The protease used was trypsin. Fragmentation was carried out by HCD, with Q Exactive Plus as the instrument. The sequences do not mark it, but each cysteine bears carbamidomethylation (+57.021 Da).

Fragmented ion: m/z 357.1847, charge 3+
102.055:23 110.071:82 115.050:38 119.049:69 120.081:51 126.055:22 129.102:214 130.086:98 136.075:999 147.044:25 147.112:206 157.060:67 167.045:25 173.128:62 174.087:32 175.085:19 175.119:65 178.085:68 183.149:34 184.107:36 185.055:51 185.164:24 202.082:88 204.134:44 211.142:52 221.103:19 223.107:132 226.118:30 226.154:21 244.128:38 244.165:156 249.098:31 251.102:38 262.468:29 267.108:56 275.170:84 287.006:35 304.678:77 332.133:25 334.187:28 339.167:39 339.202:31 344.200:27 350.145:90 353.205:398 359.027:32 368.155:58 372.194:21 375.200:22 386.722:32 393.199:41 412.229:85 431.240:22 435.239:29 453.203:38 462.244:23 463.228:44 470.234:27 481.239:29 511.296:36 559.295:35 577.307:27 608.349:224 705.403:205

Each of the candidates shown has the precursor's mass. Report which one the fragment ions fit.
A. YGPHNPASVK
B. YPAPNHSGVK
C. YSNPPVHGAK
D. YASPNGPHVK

Answer C: YSNPPVHGAK.

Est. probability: 99%
Peak assignments:
imm(H): 110.07
y1-H2O: 129.10
y1-NH3: 130.09
imm(Y): 136.08
y1: 147.11
internal-SN-CO: 174.09
internal-SN: 202.08
a2: 223.11
b2: 251.10
y3: 275.17
y6^2: 304.68
internal-PVH: 334.19
y7^2: 353.21
y4: 412.23
internal-PPVH: 431.24
internal-PVHGA: 462.24
y5: 511.30
internal-PPVHGA: 559.30
y6: 608.35
y7: 705.40